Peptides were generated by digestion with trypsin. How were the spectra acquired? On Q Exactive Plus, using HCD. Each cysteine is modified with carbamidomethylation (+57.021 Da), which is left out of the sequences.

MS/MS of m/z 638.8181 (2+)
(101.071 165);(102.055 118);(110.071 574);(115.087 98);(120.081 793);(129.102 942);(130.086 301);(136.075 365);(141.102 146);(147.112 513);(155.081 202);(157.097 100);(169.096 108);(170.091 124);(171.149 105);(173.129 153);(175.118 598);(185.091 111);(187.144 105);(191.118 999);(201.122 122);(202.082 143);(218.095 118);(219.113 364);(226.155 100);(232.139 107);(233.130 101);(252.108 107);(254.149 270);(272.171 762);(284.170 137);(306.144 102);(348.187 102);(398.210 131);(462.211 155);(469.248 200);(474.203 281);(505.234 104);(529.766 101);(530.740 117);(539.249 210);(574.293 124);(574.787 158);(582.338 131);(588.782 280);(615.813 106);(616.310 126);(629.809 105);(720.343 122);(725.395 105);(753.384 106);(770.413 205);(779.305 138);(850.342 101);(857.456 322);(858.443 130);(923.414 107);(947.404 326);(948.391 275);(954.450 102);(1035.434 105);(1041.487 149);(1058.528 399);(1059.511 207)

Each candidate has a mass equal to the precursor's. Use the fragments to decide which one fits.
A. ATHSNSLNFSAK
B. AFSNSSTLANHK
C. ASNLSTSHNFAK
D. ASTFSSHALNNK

Option B, AFSNSSTLANHK. Series b and y, matched ions: 1 for A, 11 for B, 3 for C and 1 for D.

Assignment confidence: 0.99
Assignments: 191.118 = a(2), 129.102 = y(1)-H2O, 120.081 = imm(F), 110.071 = imm(H), 147.112 = y(1), 1058.528 = y(10), 219.113 = b(2), 857.456 = y(8), 130.086 = y(1)-NH3, 770.413 = y(7), 469.248 = y(4), 1041.487 = y(10)-NH3, 284.170 = y(2), 582.338 = y(5), 398.210 = y(3), 753.384 = y(7)-NH3, 629.809 = parent-H2O^2, 954.450 = y(9)-NH3, 306.144 = b(3), 529.766 = y(10)^2